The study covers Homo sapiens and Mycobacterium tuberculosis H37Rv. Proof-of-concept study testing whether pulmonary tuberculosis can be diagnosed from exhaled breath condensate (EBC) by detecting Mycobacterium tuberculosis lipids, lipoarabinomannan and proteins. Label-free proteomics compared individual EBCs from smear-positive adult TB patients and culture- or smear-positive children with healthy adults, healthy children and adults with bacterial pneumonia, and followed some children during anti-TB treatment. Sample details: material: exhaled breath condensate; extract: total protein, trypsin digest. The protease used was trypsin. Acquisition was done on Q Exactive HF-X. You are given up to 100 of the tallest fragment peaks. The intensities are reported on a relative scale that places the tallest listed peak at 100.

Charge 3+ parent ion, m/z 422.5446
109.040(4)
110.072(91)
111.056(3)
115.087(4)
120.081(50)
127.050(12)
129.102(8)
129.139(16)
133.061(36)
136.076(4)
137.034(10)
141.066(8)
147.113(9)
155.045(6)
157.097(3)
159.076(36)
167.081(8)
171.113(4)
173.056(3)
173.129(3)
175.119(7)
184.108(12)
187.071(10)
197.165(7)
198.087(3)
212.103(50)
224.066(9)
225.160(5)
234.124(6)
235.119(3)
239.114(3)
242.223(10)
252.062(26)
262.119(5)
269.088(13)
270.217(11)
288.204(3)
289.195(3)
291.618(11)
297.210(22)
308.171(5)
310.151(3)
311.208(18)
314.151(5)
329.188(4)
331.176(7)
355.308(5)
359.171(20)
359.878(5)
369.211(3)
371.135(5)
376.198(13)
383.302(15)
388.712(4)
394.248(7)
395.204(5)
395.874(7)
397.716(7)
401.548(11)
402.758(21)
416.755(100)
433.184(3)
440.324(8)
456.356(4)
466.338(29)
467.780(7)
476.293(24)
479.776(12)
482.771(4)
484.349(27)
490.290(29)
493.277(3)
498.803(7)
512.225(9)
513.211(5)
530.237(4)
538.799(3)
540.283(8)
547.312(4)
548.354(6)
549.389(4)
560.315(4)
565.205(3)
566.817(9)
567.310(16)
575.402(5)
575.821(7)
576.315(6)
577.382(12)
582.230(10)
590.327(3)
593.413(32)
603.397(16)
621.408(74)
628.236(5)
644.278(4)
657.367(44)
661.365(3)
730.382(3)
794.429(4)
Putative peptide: DADGLHPTNLGR
Probability: 98%
Competing matches: -
Modified residues: none
Chemical formula: C52H84N18O19
Precursor error: -3.2 ppm
Backbone bonds with an ion: 6 of 11
Organism: Mycobacterium tuberculosis
Order not shown by the fragments: D1-A2, G4-L5, T8-G11
Annotated peaks: imm H 110.072, a2 159.076, y1 175.119, b2 187.071, y6 2+ 329.188, y7-H2O 2+ 388.712, y7 2+ 397.716, y9 2+ 482.771, y10 2+ 540.283, y5 560.315, y6 657.367, y7 794.429